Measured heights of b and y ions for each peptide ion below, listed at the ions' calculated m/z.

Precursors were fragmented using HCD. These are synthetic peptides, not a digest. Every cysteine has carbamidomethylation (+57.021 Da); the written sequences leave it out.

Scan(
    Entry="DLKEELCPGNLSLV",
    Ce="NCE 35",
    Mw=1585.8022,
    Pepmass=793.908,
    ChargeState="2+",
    MZ=[118.086, 229.118, 231.170, 318.202, 357.213, 431.286, 444.710, 486.256, 493.237, 521.747, 578.769, 615.298, 635.311, 678.827, 699.404, 728.383, 859.434, 888.413, 985.466, 1042.487, 1156.530, 1269.614, 1356.646],
    rel=[11, 24, 68, 8, 10, 3, 4, 32, 3, 6, 5, 41, 35, 4, 68, 48, 10, 100, 2, 12, 23, 6, 4],
    label=["y1", "b2", "y2", "y3", "b3", "y4", "b7(2+)", "b4", "b8(2+)", "b9(2+)", "b10(2+)", "b5", "b11(2+)", "b12(2+)", "y7", "b6", "y8", "b7", "b8", "b9", "b10", "b11", "b12"]
)

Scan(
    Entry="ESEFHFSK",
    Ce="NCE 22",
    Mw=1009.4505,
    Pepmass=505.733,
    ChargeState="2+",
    MZ=[147.113, 217.082, 234.145, 259.640, 333.174, 346.124, 381.213, 397.695, 441.211, 493.193, 518.272, 630.252, 665.341, 777.320, 794.383, 864.352, 881.415],
    rel=[37, 29, 56, 2, 23, 20, 97, 24, 91, 4, 100, 20, 85, 21, 81, 30, 25],
    label=["y1", "b2", "y2", "y4(2+)", "y5(2+)", "b3", "y3", "y6(2+)", "y7(2+)", "b4", "y4", "b5", "y5", "b6", "y6", "b7", "y7"]
)

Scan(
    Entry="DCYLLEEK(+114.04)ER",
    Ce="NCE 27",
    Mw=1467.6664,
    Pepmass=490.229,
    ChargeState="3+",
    MZ=[175.119, 273.653, 276.065, 304.162, 338.175, 402.696, 439.128, 459.238, 515.780, 546.299, 552.212, 597.312, 665.296, 675.342, 677.327, 794.339, 804.385, 917.469, 1030.553],
    rel=[16, 8, 78, 32, 8, 10, 65, 46, 32, 55, 53, 46, 17, 86, 7, 5, 100, 78, 9],
    label=["y1", "y3(2+)", "b2", "y2", "y4(2+)", "y5(2+)", "b3", "y6(2+)", "y7(2+)", "y3", "b4", "y8(2+)", "b5", "y4", "y9(2+)", "b6", "y5", "y6", "y7"]
)

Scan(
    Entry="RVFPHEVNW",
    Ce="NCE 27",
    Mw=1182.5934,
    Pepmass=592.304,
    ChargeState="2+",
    MZ=[205.097, 256.177, 319.140, 319.182, 383.703, 403.245, 418.208, 433.238, 490.259, 500.298, 547.251, 637.357, 684.310, 766.399, 781.363, 865.468, 928.431, 979.511],
    rel=[8, 3, 33, 16, 72, 25, 5, 45, 100, 5, 2, 23, 3, 33, 15, 41, 2, 10],
    label=["y1", "b2", "y2", "b5(2+)", "b6(2+)", "b3", "y3", "b7(2+)", "b8(2+)", "b4", "y4", "b5", "y5", "b6", "y6", "b7", "y7", "b8"]
)

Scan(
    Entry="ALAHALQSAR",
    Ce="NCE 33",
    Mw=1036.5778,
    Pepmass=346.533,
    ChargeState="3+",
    MZ=[175.119, 185.128, 246.156, 323.188, 333.188, 391.717, 393.224, 427.236, 461.247, 464.262, 574.331, 577.346, 645.368, 782.427, 853.464],
    rel=[59, 8, 14, 4, 29, 36, 12, 4, 22, 8, 42, 3, 100, 8, 3],
    label=["y1", "b2", "y2", "y6(2+)", "y3", "y7(2+)", "b4", "y8(2+)", "y4", "b5", "y5", "b6", "y6", "y7", "y8"]
)

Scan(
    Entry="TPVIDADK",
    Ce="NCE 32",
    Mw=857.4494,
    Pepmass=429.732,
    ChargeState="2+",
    MZ=[147.113, 199.108, 262.140, 298.176, 333.177, 379.208, 411.260, 448.204, 526.287, 561.288, 597.324, 660.356, 712.351, 757.409],
    rel=[26, 25, 17, 14, 36, 100, 2, 41, 4, 98, 1, 79, 1, 21],
    label=["y1", "b2", "y2", "b3", "y3", "y7(2+)", "b4", "y4", "b5", "y5", "b6", "y6", "b7", "y7"]
)

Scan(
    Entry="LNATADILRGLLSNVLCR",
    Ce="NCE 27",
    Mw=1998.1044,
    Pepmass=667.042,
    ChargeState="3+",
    MZ=[175.119, 228.134, 299.171, 400.219, 431.234, 448.234, 569.833, 594.338, 650.880, 707.422, 748.377, 764.935, 776.446, 800.454, 850.977, 861.461, 886.496, 943.517, 974.545, 1025.574, 1138.658],
    rel=[4, 25, 6, 3, 2, 4, 2, 4, 8, 12, 7, 23, 2, 63, 57, 4, 100, 34, 2, 3, 3],
    label=["y1", "b2", "b3", "b4", "y7(2+)", "y3", "b11(2+)", "y10(2+)", "y11(2+)", "y12(2+)", "y6", "y13(2+)", "b15(2+)", "y14(2+)", "y15(2+)", "y7", "y16(2+)", "y17(2+)", "y8", "b10", "b11"]
)

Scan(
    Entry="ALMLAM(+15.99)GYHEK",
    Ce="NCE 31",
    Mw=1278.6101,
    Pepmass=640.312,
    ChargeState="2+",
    MZ=[147.113, 185.128, 276.155, 316.169, 390.671, 413.214, 426.189, 429.253, 482.731, 500.290, 548.252, 604.794, 633.299, 780.334, 851.372, 964.456, 1004.469, 1095.496],
    rel=[38, 84, 10, 65, 3, 25, 11, 8, 24, 6, 50, 7, 33, 39, 100, 64, 5, 41],
    label=["y1", "b2", "y2", "b3", "y6(2+)", "y3", "y7(2+)", "b4", "y8(2+)", "b5", "y9(2+)", "y10(2+)", "y5", "y6", "y7", "y8", "b9", "y9"]
)

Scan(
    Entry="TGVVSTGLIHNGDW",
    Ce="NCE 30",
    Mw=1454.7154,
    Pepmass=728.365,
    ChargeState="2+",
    MZ=[159.076, 205.097, 258.145, 320.124, 357.213, 444.245, 491.188, 599.796, 628.247, 715.398, 741.331, 854.416, 911.437, 1012.485, 1099.517, 1198.585, 1251.633],
    rel=[25, 7, 100, 3, 13, 3, 2, 1, 37, 1, 10, 4, 18, 16, 44, 22, 2],
    label=["b2", "y1", "b3", "y2", "b4", "b5", "y4", "y11(2+)", "y5", "b8", "y6", "y7", "y8", "y9", "y10", "y11", "b13"]
)

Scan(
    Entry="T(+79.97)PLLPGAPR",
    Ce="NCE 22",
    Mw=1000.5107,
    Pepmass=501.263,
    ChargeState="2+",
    MZ=[175.119, 249.145, 272.172, 279.074, 305.687, 392.158, 400.230, 410.756, 497.283, 505.242, 610.367, 723.451, 820.504],
    rel=[2, 5, 4, 3, 3, 14, 2, 11, 100, 21, 35, 10, 8],
    label=["y1", "y5(2+)", "y2", "b2", "y6(2+)", "b3", "y4", "y8(2+)", "y5", "b4", "y6", "y7", "y8"]
)

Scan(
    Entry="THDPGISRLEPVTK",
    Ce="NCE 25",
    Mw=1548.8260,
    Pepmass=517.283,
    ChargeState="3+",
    MZ=[147.113, 239.114, 248.160, 354.141, 432.720, 444.282, 553.783, 598.854, 602.309, 651.844, 656.367, 702.367, 724.896],
    rel=[8, 45, 9, 30, 1, 6, 8, 100, 3, 12, 75, 7, 2],
    label=["y1", "b2", "y2", "b3", "b8(2+)", "y4", "b10(2+)", "y11(2+)", "b11(2+)", "b12(2+)", "y12(2+)", "b13(2+)", "y13(2+)"]
)